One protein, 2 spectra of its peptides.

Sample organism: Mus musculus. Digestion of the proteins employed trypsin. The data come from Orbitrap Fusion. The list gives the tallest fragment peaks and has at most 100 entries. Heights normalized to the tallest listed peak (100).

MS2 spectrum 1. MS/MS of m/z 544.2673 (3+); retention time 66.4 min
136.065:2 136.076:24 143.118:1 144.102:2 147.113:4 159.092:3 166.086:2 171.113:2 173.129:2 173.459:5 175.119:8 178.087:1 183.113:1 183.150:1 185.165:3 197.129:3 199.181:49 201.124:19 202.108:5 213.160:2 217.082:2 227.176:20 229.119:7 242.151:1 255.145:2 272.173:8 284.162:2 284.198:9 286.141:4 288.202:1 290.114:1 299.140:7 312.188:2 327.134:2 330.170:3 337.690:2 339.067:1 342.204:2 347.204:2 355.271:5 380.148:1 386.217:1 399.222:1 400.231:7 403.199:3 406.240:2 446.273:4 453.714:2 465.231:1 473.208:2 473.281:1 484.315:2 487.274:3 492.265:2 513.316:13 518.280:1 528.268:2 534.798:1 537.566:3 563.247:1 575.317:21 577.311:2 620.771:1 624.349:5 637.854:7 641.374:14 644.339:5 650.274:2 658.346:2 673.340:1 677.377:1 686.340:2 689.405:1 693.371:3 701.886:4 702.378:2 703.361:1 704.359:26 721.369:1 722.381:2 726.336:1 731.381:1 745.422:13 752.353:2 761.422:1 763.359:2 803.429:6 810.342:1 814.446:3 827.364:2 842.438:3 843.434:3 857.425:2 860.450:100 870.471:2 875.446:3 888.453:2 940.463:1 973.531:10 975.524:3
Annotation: y1 +R at 175.12, y2 +P at 272.17, y3 +Q at 400.23, y4 +I at 513.32, y5 +Q at 641.37, b2 +YY at 327.13, b7 at 827.36, y2-NH3 at 255.15, y5-NH3 at 624.35, a2 at 299.14, immonium Y at 136.08
Best match: YYTDLNGYQIQPR (confident, 99%)

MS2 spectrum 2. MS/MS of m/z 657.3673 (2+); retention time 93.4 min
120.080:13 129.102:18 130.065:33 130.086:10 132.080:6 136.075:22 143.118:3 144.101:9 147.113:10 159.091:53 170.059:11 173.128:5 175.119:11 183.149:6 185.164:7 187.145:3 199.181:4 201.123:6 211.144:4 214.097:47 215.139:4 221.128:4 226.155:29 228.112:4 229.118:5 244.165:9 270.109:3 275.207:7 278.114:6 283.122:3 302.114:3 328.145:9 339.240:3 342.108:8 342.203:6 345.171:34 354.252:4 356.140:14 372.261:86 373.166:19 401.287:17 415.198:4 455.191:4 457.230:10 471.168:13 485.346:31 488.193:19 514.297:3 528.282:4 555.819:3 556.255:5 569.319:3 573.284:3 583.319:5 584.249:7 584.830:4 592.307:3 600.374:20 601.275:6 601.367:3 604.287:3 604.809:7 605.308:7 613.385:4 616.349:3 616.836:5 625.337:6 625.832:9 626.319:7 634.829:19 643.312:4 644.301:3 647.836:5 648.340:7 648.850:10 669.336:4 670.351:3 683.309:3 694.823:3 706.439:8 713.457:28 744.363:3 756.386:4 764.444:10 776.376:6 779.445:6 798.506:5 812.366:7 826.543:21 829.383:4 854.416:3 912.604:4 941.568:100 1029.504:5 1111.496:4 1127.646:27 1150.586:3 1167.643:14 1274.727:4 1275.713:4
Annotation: y1 +K at 147.11, y2 +K at 275.21, y3 +P at 372.26, y4 +I at 485.35, y5 +D at 600.37, y6 +I at 713.46, y7 +I at 826.54, y8 +D at 941.57, y9 +W at 1127.65, b2 +WW at 373.17, b3 +D at 488.19, b4 +I at 601.28, b6 +ID at 829.38, y1-H2O at 129.10, y1-NH3 at 130.09, y3-H2O at 354.25, y9-NH3^2+ at 555.82, b9-NH3 at 1150.59, a2 at 345.17, a4 at 573.28, precursor-NH3^2+ at 648.85, internal-IP-CO at 183.15, internal-DI-CO at 201.12, internal-IP at 211.14, internal-PK at 226.16, internal-DI at 229.12, internal-WD at 302.11, internal-IPK at 339.24, internal-DII at 342.20, internal-WDI at 415.20, internal-DIID at 457.23, internal-WDII at 528.28, immonium W at 159.09, y5 13C at 601.37
Best match: WWDIIDIPKK (confident, 99%)

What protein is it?
Alpha-mannosidase 2 (Man2a1, P27046).

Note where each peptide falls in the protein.
WWDIIDIPKK (221-230), YYTDLNGYQIQPR (893-905).

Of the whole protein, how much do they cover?
A total of 23 of 1150 residues (2%).